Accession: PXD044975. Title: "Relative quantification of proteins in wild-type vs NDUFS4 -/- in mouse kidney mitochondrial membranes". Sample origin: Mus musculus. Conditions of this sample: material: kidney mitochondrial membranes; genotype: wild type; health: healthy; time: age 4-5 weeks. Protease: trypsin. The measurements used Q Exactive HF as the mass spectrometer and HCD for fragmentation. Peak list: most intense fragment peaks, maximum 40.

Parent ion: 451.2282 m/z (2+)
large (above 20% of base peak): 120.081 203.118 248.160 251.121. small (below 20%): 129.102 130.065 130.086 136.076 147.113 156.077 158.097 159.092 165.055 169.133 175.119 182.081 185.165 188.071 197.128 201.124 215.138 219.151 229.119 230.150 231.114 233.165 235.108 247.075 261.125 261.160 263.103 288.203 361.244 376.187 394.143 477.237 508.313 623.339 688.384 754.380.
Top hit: FMDFLTK
Match confidence: 99%
Formula: C43H64N8O11S | Theoretical neutral mass: 900.4415 Da | Precursor error: +0.4 ppm | Share of listed intensity explained: 63% | Protein: Thiosulfate sulfurtransferase (Tst, P52196) | Organism: Mus musculus | Residues the ladder does not order: none
Peak assignments: 120.081: immonium F | 129.102: y1-H2O | 130.086: y1-NH3 | 147.113: y1 | 197.128: LT-H2O internal | 215.138: LT internal | 230.150: y2-H2O | 233.165: FL-CO internal | 235.108: DF-CO internal | 247.075: MD internal | 248.160: y2 | 251.121: a2 | 261.160: FL internal | 263.103: DF internal | 361.244: y3 | 376.187: DFL internal | 394.143: b3 | 477.237: DFLT internal | 508.313: y4 | 623.339: y5 | 754.380: y6